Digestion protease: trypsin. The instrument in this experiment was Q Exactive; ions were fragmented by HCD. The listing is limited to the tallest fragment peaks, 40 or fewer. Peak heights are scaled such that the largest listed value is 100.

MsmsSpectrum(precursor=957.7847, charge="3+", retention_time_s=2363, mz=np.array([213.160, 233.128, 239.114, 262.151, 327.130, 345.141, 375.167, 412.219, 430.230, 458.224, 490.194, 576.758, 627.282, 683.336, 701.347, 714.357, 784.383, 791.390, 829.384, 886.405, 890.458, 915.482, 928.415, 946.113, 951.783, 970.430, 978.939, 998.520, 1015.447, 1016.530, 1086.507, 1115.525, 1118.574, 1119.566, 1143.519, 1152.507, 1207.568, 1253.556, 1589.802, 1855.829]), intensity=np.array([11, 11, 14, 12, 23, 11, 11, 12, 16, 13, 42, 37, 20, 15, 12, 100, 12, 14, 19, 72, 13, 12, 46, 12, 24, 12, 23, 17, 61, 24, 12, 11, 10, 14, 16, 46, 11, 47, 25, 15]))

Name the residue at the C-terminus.
Arginine, symbol R.

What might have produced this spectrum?
ETGGLKDTITPYNDITHEGN[Deamidated]GFTFSR
Confidence: 0.99
Not ruled out: none in contention

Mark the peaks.
239.11 is internal TH | 262.15 is y2 | 327.13 is b4-H2O | 345.14 is b4 | 375.17 is internal PYN | 430.23 is a5 | 458.22 is b5 | 490.19 is internal PYND | 576.76 is y10^2 | 627.28 is y11^2 | 683.34 is b7-H2O | 701.35 is b7 | 714.36 is y6 | 784.38 is b8-H2O | 829.38 is y7 | 886.41 is y8 | 915.48 is b9 | 928.42 is y16^2 | 951.78 is precursor-H2O^3 | 970.43 is y17-NH3^2 | 978.94 is y17^2 | 998.52 is b10-H2O | 1015.45 is y9 | 1016.53 is b10 | 1143.52 is y20^2 | 1152.51 is y10 | 1207.57 is y21^2 | 1253.56 is y11 | 1855.83 is y16